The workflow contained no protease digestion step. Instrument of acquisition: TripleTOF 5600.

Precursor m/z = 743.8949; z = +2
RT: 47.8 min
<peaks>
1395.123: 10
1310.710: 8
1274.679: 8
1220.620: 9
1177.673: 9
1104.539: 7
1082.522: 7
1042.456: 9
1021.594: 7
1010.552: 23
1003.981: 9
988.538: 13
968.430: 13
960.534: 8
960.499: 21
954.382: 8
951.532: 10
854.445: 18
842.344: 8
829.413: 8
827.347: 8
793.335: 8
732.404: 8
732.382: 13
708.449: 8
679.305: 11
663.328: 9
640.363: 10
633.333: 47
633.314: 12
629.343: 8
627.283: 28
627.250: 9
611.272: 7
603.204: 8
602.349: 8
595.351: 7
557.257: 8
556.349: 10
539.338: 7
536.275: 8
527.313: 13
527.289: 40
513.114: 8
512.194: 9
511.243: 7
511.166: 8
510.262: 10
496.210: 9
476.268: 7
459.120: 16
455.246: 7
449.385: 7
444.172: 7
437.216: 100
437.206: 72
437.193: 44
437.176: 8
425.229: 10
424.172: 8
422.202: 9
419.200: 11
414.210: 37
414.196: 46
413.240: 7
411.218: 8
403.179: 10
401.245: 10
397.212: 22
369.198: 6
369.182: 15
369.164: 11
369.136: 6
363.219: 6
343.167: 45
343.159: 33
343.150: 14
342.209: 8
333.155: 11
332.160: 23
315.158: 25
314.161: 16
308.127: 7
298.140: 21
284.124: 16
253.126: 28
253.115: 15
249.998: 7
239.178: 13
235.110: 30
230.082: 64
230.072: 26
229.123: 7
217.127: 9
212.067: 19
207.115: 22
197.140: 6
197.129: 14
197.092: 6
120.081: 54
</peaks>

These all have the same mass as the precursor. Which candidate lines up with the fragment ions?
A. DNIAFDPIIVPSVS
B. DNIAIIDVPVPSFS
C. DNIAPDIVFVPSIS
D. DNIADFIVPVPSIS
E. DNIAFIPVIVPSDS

B, that is, DNIAIIDVPVPSFS. Matched b and y ions per candidate: 2 for A, 12 for B, 3 for C, 2 for D and 2 for E.

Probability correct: 0.99
Matched peaks: 437.206 y4; 120.081 F immonium; 633.333 y6; 414.196 b4; 527.289 b5; 343.159 b3; 235.110 y2-H2O; 230.072 b2; 332.160 PSF internal; 960.499 y9; 212.067 b2-H2O; 854.445 b8; 253.115 y2; 732.382 y7; 419.200 y4-H2O; 510.262 b5-NH3; 640.363 b6; 951.532 b9; 536.275 y5; 829.413 y8-H2O; 413.240 AIID internal